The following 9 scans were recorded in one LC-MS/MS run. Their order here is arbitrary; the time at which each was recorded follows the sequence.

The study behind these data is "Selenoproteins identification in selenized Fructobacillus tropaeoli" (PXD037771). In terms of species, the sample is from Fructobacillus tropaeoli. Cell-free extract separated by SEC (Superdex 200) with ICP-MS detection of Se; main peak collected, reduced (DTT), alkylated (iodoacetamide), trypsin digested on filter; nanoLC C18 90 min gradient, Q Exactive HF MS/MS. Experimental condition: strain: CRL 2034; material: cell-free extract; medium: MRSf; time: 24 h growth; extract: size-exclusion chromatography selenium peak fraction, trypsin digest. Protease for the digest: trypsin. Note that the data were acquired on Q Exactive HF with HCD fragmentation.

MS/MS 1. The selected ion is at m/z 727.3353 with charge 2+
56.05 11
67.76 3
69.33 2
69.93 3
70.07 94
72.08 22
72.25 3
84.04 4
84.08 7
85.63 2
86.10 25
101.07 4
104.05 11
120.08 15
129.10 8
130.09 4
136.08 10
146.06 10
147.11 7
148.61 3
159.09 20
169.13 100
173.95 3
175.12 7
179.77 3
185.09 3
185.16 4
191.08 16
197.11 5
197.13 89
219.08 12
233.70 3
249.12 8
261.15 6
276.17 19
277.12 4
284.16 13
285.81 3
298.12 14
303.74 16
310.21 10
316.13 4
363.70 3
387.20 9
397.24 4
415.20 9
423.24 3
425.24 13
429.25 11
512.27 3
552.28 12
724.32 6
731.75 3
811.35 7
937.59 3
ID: MSPVIDSGDFETR - 0.99
Fragment ions:
m/z 70.07: immonium P
m/z 72.08: immonium V
m/z 84.04: immonium E-H2O
m/z 86.10: immonium L/I
m/z 104.05: immonium M
m/z 120.08: immonium F
m/z 169.13: int. PV-CO
m/z 175.12: y1
m/z 185.09: int. SP
m/z 191.08: a2
m/z 197.13: int. PV
m/z 219.08: b2
m/z 249.12: int. FE-CO
m/z 276.17: y2
m/z 277.12: int. FE
m/z 284.16: int. SPV
m/z 298.12: b3-H2O
m/z 310.21: int. PVI
m/z 316.13: b3
m/z 387.20: a4
m/z 397.24: int. SPVI
m/z 415.20: b4
m/z 425.24: int. PVID
m/z 512.27: int. PVIDS
m/z 552.28: y4
m/z 724.32: y6
m/z 811.35: y7
Retention time: 51.8 min

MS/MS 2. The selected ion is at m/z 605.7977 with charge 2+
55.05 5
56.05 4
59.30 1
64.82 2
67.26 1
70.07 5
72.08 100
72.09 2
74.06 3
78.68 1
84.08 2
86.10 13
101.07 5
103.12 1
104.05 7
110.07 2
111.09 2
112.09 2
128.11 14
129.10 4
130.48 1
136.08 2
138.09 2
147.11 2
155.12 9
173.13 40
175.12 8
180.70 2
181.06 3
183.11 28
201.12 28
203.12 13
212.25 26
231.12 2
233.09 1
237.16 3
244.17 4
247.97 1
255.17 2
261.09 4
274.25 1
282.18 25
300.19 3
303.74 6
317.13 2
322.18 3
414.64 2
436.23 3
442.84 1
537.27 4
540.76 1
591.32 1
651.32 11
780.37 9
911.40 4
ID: VTVMENTNFR - 0.99
Fragment ions:
m/z 72.08: immonium V
m/z 74.06: immonium T
m/z 104.05: immonium M
m/z 112.09: immonium R-NH3
m/z 173.13: a2
m/z 175.12: y1
m/z 183.11: b2-H2O
m/z 201.12: b2
m/z 203.12: int. VM-CO
m/z 231.12: int. VM
m/z 233.09: int. ME-CO
m/z 261.09: int. ME
m/z 282.18: b3-H2O
m/z 300.19: b3
m/z 322.18: y2
m/z 436.23: y3
m/z 537.27: y4
m/z 651.32: y5
m/z 780.37: y6
m/z 911.40: y7
Retention time: 45.3 min

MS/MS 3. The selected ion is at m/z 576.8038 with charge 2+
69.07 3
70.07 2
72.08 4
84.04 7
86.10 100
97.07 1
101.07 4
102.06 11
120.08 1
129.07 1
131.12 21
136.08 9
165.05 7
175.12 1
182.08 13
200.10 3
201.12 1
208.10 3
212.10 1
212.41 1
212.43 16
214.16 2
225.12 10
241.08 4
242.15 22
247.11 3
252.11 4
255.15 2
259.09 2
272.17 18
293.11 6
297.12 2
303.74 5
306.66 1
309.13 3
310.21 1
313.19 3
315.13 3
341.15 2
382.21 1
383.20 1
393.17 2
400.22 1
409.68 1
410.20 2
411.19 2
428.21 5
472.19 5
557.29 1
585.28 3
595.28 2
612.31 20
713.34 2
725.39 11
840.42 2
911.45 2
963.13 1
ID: IQADLPNEPR - 0.99
Fragment ions:
m/z 70.07: immonium P
m/z 84.04: immonium E-H2O
m/z 86.10: immonium L/I
m/z 101.07: immonium Q
m/z 102.06: immonium E
m/z 175.12: y1
m/z 200.10: int. QA
m/z 212.10: int. PN
m/z 214.16: a2
m/z 225.12: b2-NH3
m/z 242.15: b2
m/z 255.15: y2-NH3
m/z 272.17: y2
m/z 306.66: y5^2+
m/z 313.19: b3
m/z 315.13: int. QAD
m/z 341.15: int. PNE
m/z 400.22: a4
m/z 410.20: b4-H2O
m/z 411.19: b4-NH3
m/z 428.21: b4
m/z 595.28: y5-NH3
m/z 612.31: y5
m/z 725.39: y6
m/z 840.42: y7
m/z 911.45: y8
Apparently also in the isolation window: NHGYIQEEY/2 at m/z 576.75, with y1 182.08, b2 252.11, b3 309.13, b4 472.19, b5 585.28, b6 713.34
Retention time: 41.5 min

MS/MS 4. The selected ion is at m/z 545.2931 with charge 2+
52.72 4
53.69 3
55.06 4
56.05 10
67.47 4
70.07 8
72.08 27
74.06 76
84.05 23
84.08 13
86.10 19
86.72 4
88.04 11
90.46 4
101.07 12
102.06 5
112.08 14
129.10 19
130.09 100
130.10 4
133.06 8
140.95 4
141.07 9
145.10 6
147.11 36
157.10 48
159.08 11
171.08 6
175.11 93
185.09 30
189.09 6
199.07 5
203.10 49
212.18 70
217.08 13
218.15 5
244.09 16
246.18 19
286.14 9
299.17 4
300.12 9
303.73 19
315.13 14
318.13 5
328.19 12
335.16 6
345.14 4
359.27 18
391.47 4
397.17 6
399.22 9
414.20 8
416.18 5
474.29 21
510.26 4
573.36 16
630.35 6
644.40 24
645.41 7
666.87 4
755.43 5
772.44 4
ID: TTDQAVDLVK - 0.99
Fragment ions:
m/z 72.08: immonium V
m/z 74.06: a1
m/z 84.05: immonium Q-NH3
m/z 84.08: immonium K-NH3
m/z 86.10: immonium L/I
m/z 88.04: immonium D
m/z 101.07: immonium Q
m/z 129.10: y1-H2O
m/z 130.09: y1-NH3
m/z 147.11: y1
m/z 175.11: a2
m/z 185.09: b2-H2O
m/z 189.09: int. TD-CO
m/z 199.07: int. TD-H2O
m/z 203.10: b2
m/z 217.08: int. TD
m/z 244.09: int. DQ
m/z 246.18: y2
m/z 286.14: int. AVD
m/z 299.17: int. QAV
m/z 300.12: b3-H2O
m/z 315.13: int. DQA
m/z 318.13: b3
m/z 328.19: int. VDL
m/z 345.14: int. TDQ
m/z 359.27: y3
m/z 399.22: int. AVDL
m/z 414.20: int. DQAV
m/z 416.18: int. TDQA
m/z 474.29: y4
m/z 573.36: y5
m/z 644.40: y6
m/z 755.43: y7-NH3
m/z 772.44: y7
Retention time: 42.4 min

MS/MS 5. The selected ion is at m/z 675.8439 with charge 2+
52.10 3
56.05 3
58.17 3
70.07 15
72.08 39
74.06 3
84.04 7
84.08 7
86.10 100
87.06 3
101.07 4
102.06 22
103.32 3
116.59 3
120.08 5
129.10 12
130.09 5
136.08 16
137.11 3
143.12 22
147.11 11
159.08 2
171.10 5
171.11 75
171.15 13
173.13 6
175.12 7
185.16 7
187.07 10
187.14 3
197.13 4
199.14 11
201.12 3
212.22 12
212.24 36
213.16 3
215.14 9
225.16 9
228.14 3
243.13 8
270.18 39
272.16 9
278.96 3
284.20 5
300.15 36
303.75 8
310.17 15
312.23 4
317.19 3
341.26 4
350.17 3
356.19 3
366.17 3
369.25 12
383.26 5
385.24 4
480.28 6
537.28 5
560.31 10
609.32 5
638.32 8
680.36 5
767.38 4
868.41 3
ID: LGELEEAEGLYK - 0.99
Fragment ions:
m/z 84.04: immonium E-H2O
m/z 84.08: immonium K-NH3
m/z 86.10: immonium L/I
m/z 102.06: immonium E
m/z 129.10: y1-H2O
m/z 130.09: y1-NH3
m/z 136.08: immonium Y
m/z 143.12: a2
m/z 147.11: y1
m/z 159.08: int. GE-CO
m/z 171.11: b2
m/z 187.07: int. GE
m/z 215.14: int. EL-CO
m/z 243.13: int. EL
m/z 272.16: a3
m/z 300.15: b3
m/z 310.17: y2
m/z 480.28: y4
m/z 609.32: y5
m/z 680.36: y6
Apparently also in the isolation window: AVVVLTETGYAAR/2 at m/z 675.38, with y1 175.12, b3 270.18, y3 317.19, b4 369.25, y5 537.28, y6 638.32, y8 868.41
Retention time: 53.6 min

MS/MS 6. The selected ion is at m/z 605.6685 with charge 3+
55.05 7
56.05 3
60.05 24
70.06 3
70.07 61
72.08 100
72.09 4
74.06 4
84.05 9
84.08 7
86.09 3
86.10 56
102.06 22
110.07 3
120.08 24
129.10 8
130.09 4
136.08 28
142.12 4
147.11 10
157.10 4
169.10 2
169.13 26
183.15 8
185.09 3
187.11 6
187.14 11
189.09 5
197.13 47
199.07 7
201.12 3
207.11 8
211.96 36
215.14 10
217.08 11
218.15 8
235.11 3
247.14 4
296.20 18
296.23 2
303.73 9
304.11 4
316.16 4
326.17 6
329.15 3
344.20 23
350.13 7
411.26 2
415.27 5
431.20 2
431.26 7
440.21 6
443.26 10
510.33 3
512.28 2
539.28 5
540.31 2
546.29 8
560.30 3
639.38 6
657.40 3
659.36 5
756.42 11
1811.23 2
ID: LTVPVFVSESPLDNVAK - 0.99
Fragment ions:
m/z 60.05: immonium S
m/z 70.07: immonium P
m/z 72.08: immonium V
m/z 74.06: y1^2+
m/z 84.05: immonium E-H2O
m/z 84.08: immonium K-NH3
m/z 86.10: immonium L/I
m/z 102.06: immonium E
m/z 120.08: immonium F
m/z 129.10: y1-H2O
m/z 130.09: y1-NH3
m/z 147.11: y1
m/z 157.10: int. SP-CO
m/z 169.10: int. VS-H2O
m/z 185.09: int. SP
m/z 187.11: int. VS
m/z 187.14: a2
m/z 189.09: int. SE-CO
m/z 197.13: b2-H2O
m/z 199.07: int. SE-H2O
m/z 201.12: y2-NH3
m/z 215.14: b2
m/z 217.08: int. SE
m/z 218.15: y2
m/z 247.14: int. VF
m/z 296.20: b3-H2O
m/z 304.11: int. SES
m/z 326.17: int. PLD
m/z 329.15: int. DNV
m/z 344.20: int. PVF
m/z 411.26: b4
m/z 431.26: y4
m/z 440.21: int. PLDN
m/z 443.26: int. VPVF
m/z 510.33: b5
m/z 539.28: int. PLDNV
m/z 546.29: y5
m/z 639.38: b6-H2O
m/z 657.40: b6
m/z 659.36: y6
m/z 756.42: y7
Retention time: 67.3 min

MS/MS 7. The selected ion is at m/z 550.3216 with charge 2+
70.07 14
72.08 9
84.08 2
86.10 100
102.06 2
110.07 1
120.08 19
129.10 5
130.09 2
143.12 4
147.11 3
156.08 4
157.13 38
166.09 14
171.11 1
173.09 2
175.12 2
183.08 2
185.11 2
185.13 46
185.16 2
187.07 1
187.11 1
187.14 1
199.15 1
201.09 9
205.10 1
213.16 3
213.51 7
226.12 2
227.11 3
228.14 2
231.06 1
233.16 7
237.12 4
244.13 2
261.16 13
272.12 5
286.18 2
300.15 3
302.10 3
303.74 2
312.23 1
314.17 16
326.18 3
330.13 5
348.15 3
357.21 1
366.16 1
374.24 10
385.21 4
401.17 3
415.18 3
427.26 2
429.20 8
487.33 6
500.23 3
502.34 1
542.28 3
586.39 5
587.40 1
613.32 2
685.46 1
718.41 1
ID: LADDVVIINK - 0.99
Fragment ions:
m/z 72.08: immonium V
m/z 84.08: immonium K-NH3
m/z 86.10: immonium L/I
m/z 129.10: y1-H2O
m/z 130.09: y1-NH3
m/z 147.11: y1
m/z 157.13: a2
m/z 185.13: b2
m/z 185.16: int. VI-CO
m/z 187.07: int. AD
m/z 199.15: int. VV
m/z 213.16: int. VI
m/z 228.14: int. IN
m/z 231.06: int. DD
m/z 244.13: y2-NH3
m/z 261.16: y2
m/z 300.15: b3
m/z 302.10: int. ADD
m/z 312.23: int. VVI
m/z 314.17: int. DVV
m/z 330.13: int. DDV
m/z 357.21: y3-NH3
m/z 374.24: y3
m/z 401.17: int. ADDV
m/z 415.18: b4
m/z 427.26: int. DVVI
m/z 429.20: int. DDVV
m/z 487.33: y4
m/z 586.39: y5
m/z 613.32: b6
m/z 685.46: y6
Retention time: 49.7 min

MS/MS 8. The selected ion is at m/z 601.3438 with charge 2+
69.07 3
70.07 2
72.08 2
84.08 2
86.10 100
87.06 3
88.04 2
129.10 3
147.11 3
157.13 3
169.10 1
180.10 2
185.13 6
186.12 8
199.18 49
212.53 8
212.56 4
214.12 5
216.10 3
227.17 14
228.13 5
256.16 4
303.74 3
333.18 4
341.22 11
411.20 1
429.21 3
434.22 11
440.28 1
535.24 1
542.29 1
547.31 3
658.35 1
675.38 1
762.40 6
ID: IINVSQITGEK - 0.99
Fragment ions:
m/z 72.08: immonium V
m/z 84.08: immonium K-NH3
m/z 86.10: immonium L/I
m/z 87.06: immonium N
m/z 129.10: y1-H2O
m/z 147.11: y1
m/z 186.12: int. NV-CO
m/z 199.18: a2
m/z 214.12: int. NV
m/z 216.10: int. SQ
m/z 227.17: b2
m/z 228.13: int. IN
m/z 333.18: y3
m/z 341.22: b3
m/z 429.21: int. NVSQ
m/z 434.22: y4
m/z 440.28: b4
m/z 547.31: y5
m/z 658.35: y6-NH3
m/z 675.38: y6
m/z 762.40: y7
Retention time: 50.4 min

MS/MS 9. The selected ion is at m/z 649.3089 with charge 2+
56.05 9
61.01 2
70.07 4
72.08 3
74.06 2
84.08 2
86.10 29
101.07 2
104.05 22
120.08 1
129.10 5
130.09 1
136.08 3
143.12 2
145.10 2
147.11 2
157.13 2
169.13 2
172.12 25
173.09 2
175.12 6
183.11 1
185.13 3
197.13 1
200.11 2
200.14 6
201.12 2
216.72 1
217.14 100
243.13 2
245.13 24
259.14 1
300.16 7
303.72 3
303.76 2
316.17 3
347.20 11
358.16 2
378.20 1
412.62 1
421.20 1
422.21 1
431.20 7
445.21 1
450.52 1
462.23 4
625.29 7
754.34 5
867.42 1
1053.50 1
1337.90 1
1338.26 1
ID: MIADIEYDATR - 0.99
Fragment ions:
m/z 74.06: immonium T
m/z 86.10: immonium L/I
m/z 104.05: immonium M
m/z 136.08: immonium Y
m/z 145.10: int. AT-CO
m/z 157.13: int. IA-CO
m/z 173.09: int. AT
m/z 175.12: y1
m/z 185.13: int. IA
m/z 217.14: a2
m/z 243.13: int. IE
m/z 245.13: b2
m/z 259.14: y2-NH3
m/z 300.16: int. IAD
m/z 316.17: b3
m/z 347.20: y3
m/z 358.16: int. DIE
m/z 431.20: b4
m/z 445.21: y4-NH3
m/z 462.23: y4
m/z 625.29: y5
m/z 754.34: y6
m/z 867.42: y7
Retention time: 50.8 min